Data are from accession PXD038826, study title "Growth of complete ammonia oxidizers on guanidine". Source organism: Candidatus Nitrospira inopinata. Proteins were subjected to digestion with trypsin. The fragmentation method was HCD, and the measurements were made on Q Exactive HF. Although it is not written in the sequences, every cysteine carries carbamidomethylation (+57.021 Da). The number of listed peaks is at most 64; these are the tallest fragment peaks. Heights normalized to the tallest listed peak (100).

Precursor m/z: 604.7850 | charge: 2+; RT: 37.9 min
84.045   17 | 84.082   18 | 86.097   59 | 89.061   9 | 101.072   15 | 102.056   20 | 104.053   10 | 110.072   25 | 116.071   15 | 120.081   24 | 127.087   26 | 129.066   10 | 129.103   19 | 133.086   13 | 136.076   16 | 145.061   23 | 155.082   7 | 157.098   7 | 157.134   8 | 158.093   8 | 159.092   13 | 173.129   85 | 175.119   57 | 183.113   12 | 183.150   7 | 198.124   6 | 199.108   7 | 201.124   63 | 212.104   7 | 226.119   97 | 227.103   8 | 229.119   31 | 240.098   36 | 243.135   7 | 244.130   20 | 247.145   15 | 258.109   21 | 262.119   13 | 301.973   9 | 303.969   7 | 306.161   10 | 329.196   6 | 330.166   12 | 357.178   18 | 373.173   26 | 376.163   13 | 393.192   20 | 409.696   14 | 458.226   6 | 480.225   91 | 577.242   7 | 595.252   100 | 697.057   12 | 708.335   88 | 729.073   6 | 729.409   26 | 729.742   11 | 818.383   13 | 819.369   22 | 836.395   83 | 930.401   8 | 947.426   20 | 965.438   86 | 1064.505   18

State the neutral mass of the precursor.
Applying (m/z − 1.00728) × 2 yields 1207.555 Da.

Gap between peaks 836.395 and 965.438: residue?
The gap comes to 129.043. The residue that fits is glutamate (E), residue mass 129.043.

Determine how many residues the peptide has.
A total of 10 residues.

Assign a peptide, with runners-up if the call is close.
[+43.0058]-TVEQLDSSMR
Posterior probability: 90%

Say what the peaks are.
84.045	imm(E-H2O)
86.097	imm(L/I)
101.072	imm(Q)
102.056	imm(E)
104.053	imm(M)
145.061	b1
158.093	y1-NH3
175.119	y1
201.124	VE-CO internal
226.119	b2-H2O
229.119	VE internal
240.098	EQ-H2O internal
244.130	b2
258.109	EQ internal
306.161	y2
357.178	VEQ internal
373.173	b3
376.163	y3-NH3
393.192	y3
409.696	y7-H2O^2+
480.225	y4
577.242	y5-H2O
595.252	y5
708.335	y6
818.383	y7-H2O
819.369	y7-NH3
836.395	y7
947.426	y8-H2O
965.438	y8
1064.505	y9

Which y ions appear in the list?
y1, y2, y3, y4, y5, y6, y7, y8 and y9.

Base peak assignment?
m/z 595.252 is labelled y5, which refers to the last 5 residues (DSSMR), charge 1+.